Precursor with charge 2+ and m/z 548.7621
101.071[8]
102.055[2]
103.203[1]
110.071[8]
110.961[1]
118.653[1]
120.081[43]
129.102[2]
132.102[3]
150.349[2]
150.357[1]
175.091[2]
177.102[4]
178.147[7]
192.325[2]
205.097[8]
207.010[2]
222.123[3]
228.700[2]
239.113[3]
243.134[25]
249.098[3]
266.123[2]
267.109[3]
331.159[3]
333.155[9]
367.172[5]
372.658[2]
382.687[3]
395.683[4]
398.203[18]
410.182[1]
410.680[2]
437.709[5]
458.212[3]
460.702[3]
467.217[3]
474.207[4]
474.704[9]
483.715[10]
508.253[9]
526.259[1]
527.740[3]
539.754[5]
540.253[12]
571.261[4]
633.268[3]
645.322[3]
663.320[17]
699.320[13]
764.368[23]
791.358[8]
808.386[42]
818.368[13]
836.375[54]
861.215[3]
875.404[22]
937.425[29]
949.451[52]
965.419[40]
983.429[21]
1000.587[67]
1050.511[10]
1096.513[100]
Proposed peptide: FGQTHQHEL
Confidence in the match: very strong, 99%
Close rivals: none found
Calculated monoisotopic mass: 1095.5098 Da; Explained intensity: 77%; Protein match: E3 ubiquitin-protein ligase NEDD4 (NEDD4, P46934); Residues: 1126-1134; Order not shown by the fragments: none
Interpreted peaks:
101.071[8] "imm. Q"
102.055[2] "imm. E"
103.203[1] "?"
110.071[8] "imm. H"
110.961[1] "?"
118.653[1] "?"
120.081[43] "imm. F"
129.102[2] "?"
132.102[3] "y1"
150.349[2] "?"
150.357[1] "?"
175.091[2] "?"
177.102[4] "a2"
178.147[7] "?"
192.325[2] "?"
205.097[8] "b2"
207.010[2] "?"
222.123[3] "?"
228.700[2] "?"
239.113[3] "internal TH"
243.134[25] "y2-H2O"
249.098[3] "internal HE-H2O"
266.123[2] "internal HQ"
267.109[3] "internal HE"
331.159[3] "?"
333.155[9] "b3"
367.172[5] "internal QTH"
372.658[2] "?"
382.687[3] "y6++"
395.683[4] "?"
398.203[18] "y3"
410.182[1] "b7-NH3++"
410.680[2] "?"
437.709[5] "y7-H2O++"
458.212[3] "?"
460.702[3] "?"
467.217[3] "?"
474.207[4] "b8-H2O++"
474.704[9] "b8-NH3++"
483.715[10] "?"
508.253[9] "y4-H2O"
526.259[1] "y4"
527.740[3] "?"
539.754[5] "precursor-H2O++"
540.253[12] "precursor-NH3++"
571.261[4] "b5"
633.268[3] "?"
645.322[3] "?"
663.320[17] "y5"
699.320[13] "b6"
764.368[23] "y6"
791.358[8] "?"
808.386[42] "a7"
818.368[13] "b7-H2O"
836.375[54] "b7"
861.215[3] "?"
875.404[22] "y7-NH3"
937.425[29] "a8"
949.451[52] "y8"
965.419[40] "b8"
983.429[21] "?"
1000.587[67] "?"
1050.511[10] "?"
1096.513[100] "precursor"

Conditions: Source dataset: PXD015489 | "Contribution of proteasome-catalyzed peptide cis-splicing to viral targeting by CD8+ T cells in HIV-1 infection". The specimen is from Homo sapiens. Recorded for this sample: strain: CD4.221 HLA-C*03:03 transfectant; material: B cell line cells; treatment: HIV-1 NL4-3 infection; extract: HLA class I-bound peptides (W6/32 immunoprecipitation). Which protease was used? None; the peptides were measured undigested. Instrument of acquisition: Orbitrap Fusion Lumos.